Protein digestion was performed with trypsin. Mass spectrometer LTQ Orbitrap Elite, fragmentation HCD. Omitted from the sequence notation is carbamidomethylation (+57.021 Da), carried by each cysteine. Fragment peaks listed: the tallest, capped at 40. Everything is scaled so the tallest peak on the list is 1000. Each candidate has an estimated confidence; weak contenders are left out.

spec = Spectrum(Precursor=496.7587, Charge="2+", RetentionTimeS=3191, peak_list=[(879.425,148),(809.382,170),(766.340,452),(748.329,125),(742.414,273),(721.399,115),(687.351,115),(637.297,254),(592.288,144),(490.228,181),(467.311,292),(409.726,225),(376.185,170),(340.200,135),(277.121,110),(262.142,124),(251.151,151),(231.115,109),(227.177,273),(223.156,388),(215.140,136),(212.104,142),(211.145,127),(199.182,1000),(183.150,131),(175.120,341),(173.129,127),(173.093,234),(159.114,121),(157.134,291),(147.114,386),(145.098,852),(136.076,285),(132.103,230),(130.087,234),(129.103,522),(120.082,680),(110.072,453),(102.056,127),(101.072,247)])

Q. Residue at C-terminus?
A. K, lysine.

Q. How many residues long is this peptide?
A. 8 residues.

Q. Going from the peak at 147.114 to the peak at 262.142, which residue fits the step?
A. The residue matching the gap of 115.028 is aspartate (D), residue mass 115.027.

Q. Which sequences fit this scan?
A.
#1 LLEFNNDK (confidence 99%)

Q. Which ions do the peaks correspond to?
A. 102.06 imm E, 120.08 imm F, 129.10 y1-18, 130.09 y1-17, 147.11 y1, 199.18 a2, 227.18 b2, 262.14 y2, 376.19 y3, 490.23 y4, 637.30 y5, 748.33 y6-18, 766.34 y6, 879.43 y7

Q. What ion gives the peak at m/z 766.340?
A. Ion y6 is the peak at m/z 766.340: the last 6 residues (EFNNDK), charge 1+.

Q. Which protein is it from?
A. glycine--tRNA ligase (GRS1, Q5A2A5), residues 231 to 238.

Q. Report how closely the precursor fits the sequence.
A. The mass error is +5.4 ppm, as the calculated m/z is 496.7560.

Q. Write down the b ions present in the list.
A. b2.